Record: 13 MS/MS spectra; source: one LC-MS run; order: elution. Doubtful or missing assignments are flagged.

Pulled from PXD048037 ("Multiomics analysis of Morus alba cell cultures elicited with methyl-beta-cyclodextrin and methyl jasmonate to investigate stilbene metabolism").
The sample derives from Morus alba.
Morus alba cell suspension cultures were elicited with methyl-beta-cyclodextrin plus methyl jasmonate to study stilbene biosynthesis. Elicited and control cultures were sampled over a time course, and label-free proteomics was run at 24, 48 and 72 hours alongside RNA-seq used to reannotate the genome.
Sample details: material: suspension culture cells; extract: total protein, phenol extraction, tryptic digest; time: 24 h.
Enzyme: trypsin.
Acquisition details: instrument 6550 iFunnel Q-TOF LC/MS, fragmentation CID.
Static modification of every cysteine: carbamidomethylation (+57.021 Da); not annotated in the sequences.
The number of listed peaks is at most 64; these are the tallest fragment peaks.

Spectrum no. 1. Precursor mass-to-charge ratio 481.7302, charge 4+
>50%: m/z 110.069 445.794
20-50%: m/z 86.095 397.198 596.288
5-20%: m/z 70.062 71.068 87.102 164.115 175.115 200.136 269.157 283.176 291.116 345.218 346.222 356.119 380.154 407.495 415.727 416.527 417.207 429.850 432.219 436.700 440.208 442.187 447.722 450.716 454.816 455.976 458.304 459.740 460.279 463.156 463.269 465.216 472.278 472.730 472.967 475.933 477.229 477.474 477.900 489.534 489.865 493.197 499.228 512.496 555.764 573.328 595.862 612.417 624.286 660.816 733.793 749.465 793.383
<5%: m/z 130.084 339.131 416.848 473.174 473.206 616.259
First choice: HPEELAHGANSGLDIAVR with a calcium ion in place of two protons (+37.947 Da) (unlocalised) - long shot
Peak annotations: 175.115 = y1 +R, 345.218 = y3 +AV, 458.304 = y4 +I, 555.764 = y11²⁺, 624.286 = y12²⁺ +H, 416.527 = y12³⁺, 440.208 = y13³⁺ +A, 477.900 = y14³⁺ +L, 596.288 = y17³⁺ +PEE, 493.197 = b4, 733.793 = b14²⁺, 489.534 = b14³⁺, 477.229 = prec-H2O⁴⁺, 477.474 = prec-NH3⁴⁺, 70.062 = immonium P, 86.095 = immonium L/I, 110.069 = immonium H, 489.865 = b14³⁺+i

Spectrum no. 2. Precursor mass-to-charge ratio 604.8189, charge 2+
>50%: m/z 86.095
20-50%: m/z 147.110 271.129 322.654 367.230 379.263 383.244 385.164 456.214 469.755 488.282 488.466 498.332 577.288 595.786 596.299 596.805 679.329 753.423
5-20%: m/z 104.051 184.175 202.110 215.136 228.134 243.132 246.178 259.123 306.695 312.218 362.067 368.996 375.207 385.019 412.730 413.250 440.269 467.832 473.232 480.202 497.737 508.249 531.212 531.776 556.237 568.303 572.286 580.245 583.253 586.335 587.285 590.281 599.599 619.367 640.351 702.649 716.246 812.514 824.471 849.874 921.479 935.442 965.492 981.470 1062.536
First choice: [+27.9949]-EINALEQHVK - very likely
Peak annotations: 147.110 = y1 +K, 246.178 = y2 +V, 383.244 = y3 +H, 640.351 = y5 +EQ, 753.423 = y6 +L, 824.471 = y7 +A, 412.730 = y7²⁺, 469.755 = y8²⁺ +N, 271.129 = b2 +[+27.9949]-EI, 385.164 = b3 +N, 456.214 = b4 +A, 1062.536 = b9, 921.479 = y8-NH3, 473.232 = b8-H2O²⁺, 243.132 = a2, 596.299 = prec-NH3²⁺, 508.249 = internal LEQH, 86.095 = immonium L/I, 596.805 = prec-NH3²⁺+i

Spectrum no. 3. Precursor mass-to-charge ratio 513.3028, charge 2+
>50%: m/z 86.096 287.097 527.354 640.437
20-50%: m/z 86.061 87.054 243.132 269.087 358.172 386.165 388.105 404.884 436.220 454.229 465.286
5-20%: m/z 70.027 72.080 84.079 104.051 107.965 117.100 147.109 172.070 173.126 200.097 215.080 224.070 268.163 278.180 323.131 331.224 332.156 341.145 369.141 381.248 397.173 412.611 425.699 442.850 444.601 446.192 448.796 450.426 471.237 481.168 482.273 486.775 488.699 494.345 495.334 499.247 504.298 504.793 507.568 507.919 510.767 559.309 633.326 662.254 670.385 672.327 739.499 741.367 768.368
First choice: unassigned

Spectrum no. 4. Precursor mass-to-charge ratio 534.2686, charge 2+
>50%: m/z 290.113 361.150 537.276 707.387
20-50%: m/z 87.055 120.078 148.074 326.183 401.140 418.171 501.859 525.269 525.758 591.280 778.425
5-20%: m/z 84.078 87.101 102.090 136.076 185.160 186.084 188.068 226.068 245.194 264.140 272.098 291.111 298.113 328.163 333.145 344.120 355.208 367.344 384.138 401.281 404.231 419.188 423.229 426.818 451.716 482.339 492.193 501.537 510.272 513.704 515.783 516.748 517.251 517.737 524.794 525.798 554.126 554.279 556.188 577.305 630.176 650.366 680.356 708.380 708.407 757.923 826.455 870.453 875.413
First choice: [+27.9949]-FNAGLNFTR - very likely
Peak annotations: 423.229 = y3 +FTR, 537.276 = y4 +N, 650.366 = y5 +L, 707.387 = y6 +G, 778.425 = y7 +A, 290.113 = b2 +[+27.9949]-FN, 361.150 = b3 +A, 418.171 = b4 +G, 272.098 = b2-H2O, 344.120 = b3-NH3, 401.140 = b4-NH3, 875.413 = b8-H2O, 148.074 = a1, 525.269 = prec-H2O²⁺, 525.758 = prec-NH3²⁺, 87.055 = immonium N, 120.078 = immonium F

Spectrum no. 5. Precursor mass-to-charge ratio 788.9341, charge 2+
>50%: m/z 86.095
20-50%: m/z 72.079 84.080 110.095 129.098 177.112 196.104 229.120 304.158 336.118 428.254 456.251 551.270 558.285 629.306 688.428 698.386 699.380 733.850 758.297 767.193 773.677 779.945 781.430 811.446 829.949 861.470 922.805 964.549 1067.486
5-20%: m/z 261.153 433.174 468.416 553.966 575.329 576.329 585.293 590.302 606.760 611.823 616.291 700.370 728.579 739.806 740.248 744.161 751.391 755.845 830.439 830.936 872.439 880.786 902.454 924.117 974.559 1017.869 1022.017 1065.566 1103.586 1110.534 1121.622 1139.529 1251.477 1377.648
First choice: unidentified

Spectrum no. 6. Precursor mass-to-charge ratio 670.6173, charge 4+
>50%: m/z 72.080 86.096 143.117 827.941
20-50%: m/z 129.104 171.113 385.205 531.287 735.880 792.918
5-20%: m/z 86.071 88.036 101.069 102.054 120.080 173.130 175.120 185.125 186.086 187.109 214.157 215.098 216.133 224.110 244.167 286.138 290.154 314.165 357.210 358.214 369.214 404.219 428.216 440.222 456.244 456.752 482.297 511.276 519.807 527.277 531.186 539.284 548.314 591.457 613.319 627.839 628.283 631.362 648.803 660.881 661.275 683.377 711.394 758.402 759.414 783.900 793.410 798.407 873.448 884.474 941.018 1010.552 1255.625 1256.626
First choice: AVDVVANELIAISKPGEVDQVQLDR at M+1 - near certain
Peak annotations: 175.120 = y1 +R, 531.287 = y4 +QLD, 758.402 = y6 +QV, 873.448 = y7 +D, 1255.625 = y11, 735.880 = y13²⁺ +SK, 827.941 = y15²⁺ +AI, 884.474 = y16²⁺ +I, 941.018 = y17²⁺ +L, 627.839 = y23⁴⁺, 171.113 = b2 +AV, 286.138 = b3 +D, 385.205 = b4 +V, 798.407 = b8, 613.319 = y5-NH3, 428.216 = y7-H2O²⁺, 783.900 = y14-NH3²⁺, 143.117 = a2, 357.210 = a4, 186.086 = internal AN, 216.133 = internal SK, 456.244 = internal VQLD, 72.080 = immonium V, 86.096 = immonium L/I, 101.069 = immonium Q, 102.054 = immonium E, 1256.626 = y11+i

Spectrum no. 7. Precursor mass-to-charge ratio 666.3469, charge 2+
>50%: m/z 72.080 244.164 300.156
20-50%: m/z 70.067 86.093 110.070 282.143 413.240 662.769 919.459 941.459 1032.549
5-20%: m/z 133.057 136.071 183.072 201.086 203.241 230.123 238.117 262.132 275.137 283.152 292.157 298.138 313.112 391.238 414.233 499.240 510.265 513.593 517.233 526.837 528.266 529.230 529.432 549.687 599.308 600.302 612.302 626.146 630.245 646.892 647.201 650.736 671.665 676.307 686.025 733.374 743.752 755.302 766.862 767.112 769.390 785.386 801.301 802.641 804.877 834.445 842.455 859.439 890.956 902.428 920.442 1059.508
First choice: unknown

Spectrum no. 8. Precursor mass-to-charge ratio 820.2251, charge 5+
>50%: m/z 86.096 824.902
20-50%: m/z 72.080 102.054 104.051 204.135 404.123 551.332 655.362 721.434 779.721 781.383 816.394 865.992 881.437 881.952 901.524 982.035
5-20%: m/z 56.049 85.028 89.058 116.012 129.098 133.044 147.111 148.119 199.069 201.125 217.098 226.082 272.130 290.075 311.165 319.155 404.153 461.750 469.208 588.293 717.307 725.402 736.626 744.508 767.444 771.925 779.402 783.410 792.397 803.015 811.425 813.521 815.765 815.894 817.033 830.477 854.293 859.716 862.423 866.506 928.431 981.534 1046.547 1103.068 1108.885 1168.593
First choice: AIGQIKPAGVEVHFIVAACENMISGTGMRPGDIVTASN[+0.9840]GK - likely
Peak annotations: 147.111 = y1 +K, 204.135 = y2 +G, 319.155 = y3 +N[+0.9840], 781.383 = y16²⁺, 824.902 = y17²⁺ +S, 881.437 = y18²⁺ +I, 830.477 = b16²⁺, 865.992 = b17²⁺ +A, 901.524 = b18²⁺ +A, 981.534 = b19²⁺ +C, 1103.068 = b21²⁺ +EN, 1168.593 = b22²⁺ +M, 779.402 = b22³⁺, 815.894 = y17-H2O²⁺, 816.394 = y17-NH3²⁺, 404.123 = internal CEN, 72.080 = immonium V, 86.096 = immonium L/I, 102.054 = immonium E, 104.051 = immonium M, 133.044 = immonium C(cam)

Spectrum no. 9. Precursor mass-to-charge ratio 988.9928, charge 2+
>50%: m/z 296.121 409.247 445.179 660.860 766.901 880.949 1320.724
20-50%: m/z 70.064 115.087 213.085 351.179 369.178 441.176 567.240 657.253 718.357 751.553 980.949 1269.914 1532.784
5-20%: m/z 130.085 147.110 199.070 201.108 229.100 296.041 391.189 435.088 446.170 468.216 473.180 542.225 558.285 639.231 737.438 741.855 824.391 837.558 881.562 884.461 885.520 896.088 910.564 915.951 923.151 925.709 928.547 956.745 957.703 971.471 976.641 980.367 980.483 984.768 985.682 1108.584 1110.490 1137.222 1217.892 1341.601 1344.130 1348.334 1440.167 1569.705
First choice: ESPMPDPPE[+14.0157]LFSNIYVK - long shot
Peak annotations: 147.110 = y1 +K, 409.247 = y3 +YV, 1320.724 = y11, 660.860 = y11²⁺, 1532.784 = y13 +PD, 766.901 = y13²⁺, 880.949 = y15²⁺ +PM, 445.179 = b4, 542.225 = b5 +P, 657.253 = b6 +D, 1341.601 = b12, 130.085 = y1-NH3, 1108.584 = y9-H2O, 915.951 = y16-NH3²⁺, 199.070 = b2-H2O, 296.121 = b3-H2O, 980.483 = prec-NH3²⁺, 213.085 = internal PD, 229.100 = internal PM, 441.176 = internal PMPD, 70.064 = immonium P

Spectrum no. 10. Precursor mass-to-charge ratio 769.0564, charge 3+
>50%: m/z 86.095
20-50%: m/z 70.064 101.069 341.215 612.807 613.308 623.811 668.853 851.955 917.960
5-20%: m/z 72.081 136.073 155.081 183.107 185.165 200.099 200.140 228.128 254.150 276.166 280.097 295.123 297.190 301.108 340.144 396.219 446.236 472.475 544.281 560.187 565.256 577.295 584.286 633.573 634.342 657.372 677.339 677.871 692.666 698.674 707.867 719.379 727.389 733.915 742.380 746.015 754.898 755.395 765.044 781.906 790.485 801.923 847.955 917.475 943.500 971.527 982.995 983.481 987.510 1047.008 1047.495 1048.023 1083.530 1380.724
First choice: no confident match

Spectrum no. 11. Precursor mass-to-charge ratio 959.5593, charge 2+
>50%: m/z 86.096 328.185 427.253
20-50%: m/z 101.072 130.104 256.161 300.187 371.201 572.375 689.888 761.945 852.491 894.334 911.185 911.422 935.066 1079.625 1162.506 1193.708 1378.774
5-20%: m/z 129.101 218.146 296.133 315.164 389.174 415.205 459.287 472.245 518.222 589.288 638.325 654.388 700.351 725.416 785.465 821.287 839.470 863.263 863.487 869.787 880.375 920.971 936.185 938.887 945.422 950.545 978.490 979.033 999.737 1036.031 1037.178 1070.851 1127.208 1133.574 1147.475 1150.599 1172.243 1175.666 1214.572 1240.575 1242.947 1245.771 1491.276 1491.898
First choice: [+27.9949]-SVLVLGGAGGVGTHIIQLAK - toss-up
Peak annotations: 218.146 = y2 +AK, 459.287 = y4 +QL, 572.375 = y5 +I, 1193.708 = y12, 1378.774 = y15 +GGA, 689.888 = y15²⁺, 328.185 = b3 +[+27.9949]-SVL, 427.253 = b4 +V, 654.388 = b7 +LGG, 725.416 = b8 +A, 839.470 = b10 +GG, 129.101 = y1-H2O, 300.187 = a3, 950.545 = prec-H2O²⁺, 296.133 = internal GTH, 315.164 = internal GVGT, 86.096 = immonium L/I, 101.072 = immonium Q

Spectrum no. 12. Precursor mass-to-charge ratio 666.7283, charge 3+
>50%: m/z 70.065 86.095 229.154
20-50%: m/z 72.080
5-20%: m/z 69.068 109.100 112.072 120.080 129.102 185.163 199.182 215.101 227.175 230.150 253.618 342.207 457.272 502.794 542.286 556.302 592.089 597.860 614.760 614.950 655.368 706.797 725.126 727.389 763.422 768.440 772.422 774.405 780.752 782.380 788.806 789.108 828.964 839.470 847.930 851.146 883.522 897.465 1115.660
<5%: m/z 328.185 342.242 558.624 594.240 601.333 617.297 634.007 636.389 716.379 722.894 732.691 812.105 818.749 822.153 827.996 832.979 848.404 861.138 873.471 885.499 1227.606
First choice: LIDVDVPVVGGHAGITILPL - likely
Peak annotations: 229.154 = y2 +PL, 342.242 = y3 +L, 227.175 = b2 +LI, 342.207 = b3 +D, 556.302 = b5 +VD, 655.368 = b6 +V, 601.333 = b12²⁺, 772.422 = b16²⁺, 828.964 = b17²⁺ +I, 885.499 = b18²⁺ +L, 763.422 = b16-H2O²⁺, 199.182 = a2, 215.101 = internal DV, 328.185 = internal IDV, 70.065 = immonium P, 72.080 = immonium V, 86.095 = immonium L/I

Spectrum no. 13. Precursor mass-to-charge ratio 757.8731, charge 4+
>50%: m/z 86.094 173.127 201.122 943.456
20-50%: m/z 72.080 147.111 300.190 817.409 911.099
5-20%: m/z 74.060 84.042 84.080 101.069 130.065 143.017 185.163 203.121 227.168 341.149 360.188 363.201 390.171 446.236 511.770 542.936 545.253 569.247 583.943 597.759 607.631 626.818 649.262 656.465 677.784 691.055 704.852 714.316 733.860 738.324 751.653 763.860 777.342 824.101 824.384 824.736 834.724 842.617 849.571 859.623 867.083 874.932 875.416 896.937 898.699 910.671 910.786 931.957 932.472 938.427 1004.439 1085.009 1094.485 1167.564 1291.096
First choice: TVVMQSTIGDLIDPAGWAEWDKDFALK with a sodium ion in place of a proton (+21.982 Da) (unlocalised) - toss-up
Peak annotations: 147.111 = y1 +K, 74.060 = y1²⁺, 511.770 = y8²⁺, 704.852 = y11²⁺ +WAE, 817.409 = y14²⁺ +PAG, 1085.009 = y19²⁺, 943.456 = y25³⁺, 201.122 = b2 +TV, 300.190 = b3 +V, 1167.564 = b11, 1291.096 = y23-NH3²⁺, 173.127 = a2, 72.080 = immonium V, 84.080 = immonium K-NH3, 86.094 = immonium L/I